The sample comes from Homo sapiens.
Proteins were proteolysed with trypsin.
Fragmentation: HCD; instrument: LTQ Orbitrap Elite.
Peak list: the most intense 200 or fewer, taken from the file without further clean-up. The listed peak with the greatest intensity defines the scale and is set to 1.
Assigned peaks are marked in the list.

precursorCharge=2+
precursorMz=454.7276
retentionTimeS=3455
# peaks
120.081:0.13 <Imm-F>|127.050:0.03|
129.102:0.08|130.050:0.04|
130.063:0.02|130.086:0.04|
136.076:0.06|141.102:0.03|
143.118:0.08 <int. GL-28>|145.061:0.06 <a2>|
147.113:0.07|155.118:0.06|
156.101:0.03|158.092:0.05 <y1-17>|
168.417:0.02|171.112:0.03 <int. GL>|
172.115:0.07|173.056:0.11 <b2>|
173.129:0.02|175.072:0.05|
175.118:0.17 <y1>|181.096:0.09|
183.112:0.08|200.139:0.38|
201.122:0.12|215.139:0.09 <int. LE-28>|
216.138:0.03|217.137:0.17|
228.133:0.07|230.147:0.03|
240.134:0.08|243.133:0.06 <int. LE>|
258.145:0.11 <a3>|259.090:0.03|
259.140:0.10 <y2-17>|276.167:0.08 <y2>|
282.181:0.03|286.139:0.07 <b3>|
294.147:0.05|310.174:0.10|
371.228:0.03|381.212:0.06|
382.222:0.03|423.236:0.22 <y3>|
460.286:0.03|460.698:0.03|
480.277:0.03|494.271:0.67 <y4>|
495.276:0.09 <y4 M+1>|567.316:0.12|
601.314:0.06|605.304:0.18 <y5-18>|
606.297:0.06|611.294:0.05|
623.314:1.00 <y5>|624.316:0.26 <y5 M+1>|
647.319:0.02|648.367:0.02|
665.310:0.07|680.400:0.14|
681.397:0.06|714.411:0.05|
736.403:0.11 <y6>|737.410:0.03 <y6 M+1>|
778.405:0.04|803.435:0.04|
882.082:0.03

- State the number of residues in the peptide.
  Its length is 8 residues.

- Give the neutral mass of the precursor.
  Mass (neutral) 907.441 Da, computed as (m/z − 1.00728) × 2.

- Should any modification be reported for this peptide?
  No.

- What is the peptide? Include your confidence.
  DGLEAFTR (confident)